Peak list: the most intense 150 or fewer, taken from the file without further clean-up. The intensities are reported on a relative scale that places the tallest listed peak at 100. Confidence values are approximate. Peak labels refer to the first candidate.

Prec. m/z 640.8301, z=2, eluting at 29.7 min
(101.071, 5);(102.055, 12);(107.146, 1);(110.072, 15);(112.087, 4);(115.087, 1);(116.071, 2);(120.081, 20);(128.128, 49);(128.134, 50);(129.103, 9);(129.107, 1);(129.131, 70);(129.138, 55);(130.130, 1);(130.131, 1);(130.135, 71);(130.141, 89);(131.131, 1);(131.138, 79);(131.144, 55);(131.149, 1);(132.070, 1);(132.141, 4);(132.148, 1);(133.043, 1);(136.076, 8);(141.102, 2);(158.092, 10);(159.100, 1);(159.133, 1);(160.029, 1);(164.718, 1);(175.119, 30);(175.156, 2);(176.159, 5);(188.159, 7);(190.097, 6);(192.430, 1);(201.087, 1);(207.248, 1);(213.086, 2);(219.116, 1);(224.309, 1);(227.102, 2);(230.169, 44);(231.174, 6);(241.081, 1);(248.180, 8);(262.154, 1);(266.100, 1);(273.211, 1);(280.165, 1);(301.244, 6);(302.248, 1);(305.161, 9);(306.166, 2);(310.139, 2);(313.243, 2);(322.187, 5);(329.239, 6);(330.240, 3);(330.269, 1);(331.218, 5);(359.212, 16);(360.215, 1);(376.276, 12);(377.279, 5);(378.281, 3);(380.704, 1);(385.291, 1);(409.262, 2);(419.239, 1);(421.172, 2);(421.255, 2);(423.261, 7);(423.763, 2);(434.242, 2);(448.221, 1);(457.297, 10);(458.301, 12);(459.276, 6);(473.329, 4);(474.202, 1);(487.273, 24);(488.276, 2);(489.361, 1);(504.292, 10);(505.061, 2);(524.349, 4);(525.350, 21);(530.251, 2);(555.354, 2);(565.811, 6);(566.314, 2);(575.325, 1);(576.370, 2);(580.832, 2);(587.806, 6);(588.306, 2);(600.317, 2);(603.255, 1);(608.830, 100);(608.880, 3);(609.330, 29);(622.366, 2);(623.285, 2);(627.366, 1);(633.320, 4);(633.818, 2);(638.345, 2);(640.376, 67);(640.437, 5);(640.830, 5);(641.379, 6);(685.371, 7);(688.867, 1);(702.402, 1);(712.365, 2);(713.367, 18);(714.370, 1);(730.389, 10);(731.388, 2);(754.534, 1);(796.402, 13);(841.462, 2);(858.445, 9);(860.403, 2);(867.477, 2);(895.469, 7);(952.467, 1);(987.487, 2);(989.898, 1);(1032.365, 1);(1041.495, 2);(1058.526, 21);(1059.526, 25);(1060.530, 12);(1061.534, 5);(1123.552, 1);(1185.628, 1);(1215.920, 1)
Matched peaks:
608.830 parent-CH4SO++
130.141 reporter ion
131.138 reporter ion
130.135 reporter ion
129.131 reporter ion
129.138 reporter ion
131.144 reporter ion
128.134 reporter ion
128.128 reporter ion
230.169 intact tag
175.119 y1
609.330 parent-CH4SO++ M+1
487.273 b2
120.081 immonium F
713.367 b4
359.212 b1
796.402 b5-CH4SO
102.055 immonium E
158.092 y1-NH3
730.389 y6-CH4SO
504.292 y4-CH4SO
305.161 y2-NH3
858.445 y7-CH4SO
895.469 b6-CH4SO
685.371 a4
459.276 a2
231.174 intact tag M+1
331.218 a1
101.071 immonium Q
640.830 parent++
322.187 y2
112.087 immonium R-NH3
306.166 y2-NH3 M+1
488.276 b2 M+1
860.403 b5
421.255 y3
731.388 y6-CH4SO M+1
130.130 reporter ion
360.215 b1 M+1
714.370 b4 M+1
131.149 reporter ion
131.131 reporter ion
130.131 reporter ion
Best hit: (tmt)-EQPEM(ox)VFR (prob. 0.99)
Calculated mass: 1279.6434 Da
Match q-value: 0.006
From protein: Protein transport protein Sec24D (SEC24D, O94855)
Protein positions: 994-1001
Neutral mass: 1279.646 Da
Order taken from the database: P3-E4

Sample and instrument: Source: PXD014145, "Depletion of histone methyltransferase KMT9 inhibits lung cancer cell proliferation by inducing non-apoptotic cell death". The specimen is from Homo sapiens. Sample conditions: strain: A549; material: cells; time: 3 days after transfection; medium: DMEM with 10% fetal calf serum; mixed conditions: siControl and siKMT9alpha knock-down, 4 replicates each. Enzyme: trypsin. Data were collected with HCD fragmentation on Q Exactive.